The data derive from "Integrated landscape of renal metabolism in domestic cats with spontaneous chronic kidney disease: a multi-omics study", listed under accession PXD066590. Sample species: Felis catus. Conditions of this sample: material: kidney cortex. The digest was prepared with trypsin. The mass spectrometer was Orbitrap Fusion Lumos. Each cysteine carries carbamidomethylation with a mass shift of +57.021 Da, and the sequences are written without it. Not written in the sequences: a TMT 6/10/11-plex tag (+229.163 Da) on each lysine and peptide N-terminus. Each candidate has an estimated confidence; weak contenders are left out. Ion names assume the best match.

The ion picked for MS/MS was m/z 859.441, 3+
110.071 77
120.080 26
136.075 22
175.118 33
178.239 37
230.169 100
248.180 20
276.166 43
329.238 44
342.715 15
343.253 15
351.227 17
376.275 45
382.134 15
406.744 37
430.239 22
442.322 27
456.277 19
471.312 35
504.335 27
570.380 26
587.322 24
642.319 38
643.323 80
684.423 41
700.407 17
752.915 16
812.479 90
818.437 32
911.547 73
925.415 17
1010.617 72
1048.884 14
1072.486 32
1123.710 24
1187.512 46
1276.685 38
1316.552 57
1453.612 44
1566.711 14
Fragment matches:
175.118  y1
925.415  y7
1072.486  y8
1187.512  y9
1316.552  y10
1453.612  y11
343.253  b1
471.312  b2
570.380  b3
684.423  b4
812.479  b5
911.547  b6
1010.617  b7
1123.710  b8
752.915  b11^2
382.134  int(HED)
110.071  immonium H
120.080  immonium F
230.169  tag ion
Candidates, best first:
1. LQVNQVVIHEDFIQSCFDR (confidence 99%)
Modified residues: only the fixed ones; Formula: C111[13C]4H179N30[15N]O34S; Calculated monoisotopic mass: 2575.3056 Da; Explained intensity: 57%; Backbone bonds with an ion: 13 of 18; Measured neutral mass: 2575.301 Da